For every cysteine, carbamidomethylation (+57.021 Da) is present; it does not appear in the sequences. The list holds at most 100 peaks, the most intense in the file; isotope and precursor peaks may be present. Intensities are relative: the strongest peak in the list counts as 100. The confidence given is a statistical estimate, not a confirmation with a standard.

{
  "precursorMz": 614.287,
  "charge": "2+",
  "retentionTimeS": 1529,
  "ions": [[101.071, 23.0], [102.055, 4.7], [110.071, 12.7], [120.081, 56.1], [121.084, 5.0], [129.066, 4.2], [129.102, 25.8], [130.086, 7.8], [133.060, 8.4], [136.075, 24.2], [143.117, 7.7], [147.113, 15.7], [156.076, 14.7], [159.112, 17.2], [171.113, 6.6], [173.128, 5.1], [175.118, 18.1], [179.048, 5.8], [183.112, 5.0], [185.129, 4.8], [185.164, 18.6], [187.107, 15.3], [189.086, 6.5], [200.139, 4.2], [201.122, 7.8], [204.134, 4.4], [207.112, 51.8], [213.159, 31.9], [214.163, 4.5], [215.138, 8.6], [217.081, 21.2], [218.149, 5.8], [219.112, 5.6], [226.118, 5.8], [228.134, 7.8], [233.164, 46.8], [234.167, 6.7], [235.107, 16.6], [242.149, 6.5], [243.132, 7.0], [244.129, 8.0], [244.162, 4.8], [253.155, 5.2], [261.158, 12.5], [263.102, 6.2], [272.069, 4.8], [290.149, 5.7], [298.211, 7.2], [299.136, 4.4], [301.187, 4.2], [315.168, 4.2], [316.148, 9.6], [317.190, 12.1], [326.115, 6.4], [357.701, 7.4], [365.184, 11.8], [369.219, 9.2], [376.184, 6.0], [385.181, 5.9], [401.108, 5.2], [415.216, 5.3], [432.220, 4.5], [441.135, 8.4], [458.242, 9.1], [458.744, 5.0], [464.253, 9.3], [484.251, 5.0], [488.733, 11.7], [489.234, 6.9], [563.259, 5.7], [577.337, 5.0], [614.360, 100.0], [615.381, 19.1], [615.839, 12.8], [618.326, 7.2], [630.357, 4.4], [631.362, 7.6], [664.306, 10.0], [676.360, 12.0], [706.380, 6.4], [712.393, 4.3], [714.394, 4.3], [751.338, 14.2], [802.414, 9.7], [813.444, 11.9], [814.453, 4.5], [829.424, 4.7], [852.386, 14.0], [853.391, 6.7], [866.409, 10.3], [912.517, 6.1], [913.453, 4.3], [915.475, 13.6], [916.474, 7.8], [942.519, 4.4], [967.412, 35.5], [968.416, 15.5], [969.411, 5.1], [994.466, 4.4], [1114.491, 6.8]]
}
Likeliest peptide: LFDTSTMDAAR [0.99]
Modified residues: none; Intensity explained: 24%; Cleavages seen: 8 of 10; Measured neutral mass: 1226.559 Da; Stretches of unproven order: L1-F2
Identified fragments: y1 175.118; y3 317.190; y4 432.220; y5 563.259; y6 664.306; y7 751.338; y8 852.386; y9 967.412; b2 261.158; b3 376.184; a2 233.164; F immonium 120.081; F immonium isotope 121.084; a2 isotope 234.167; y8 isotope 853.391; y9 isotope 968.416; y9 2nd isotope 969.411

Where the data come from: This sample is of Arabidopsis thaliana origin. Sample details: material: anthers; time: flower stage 12-15; genotype: QQS overexpression (35S:QQS-GFP); extract: anti-GFP immunoprecipitation. Digestion of the proteins employed trypsin. Mass spectrometer LTQ, fragmentation HCD.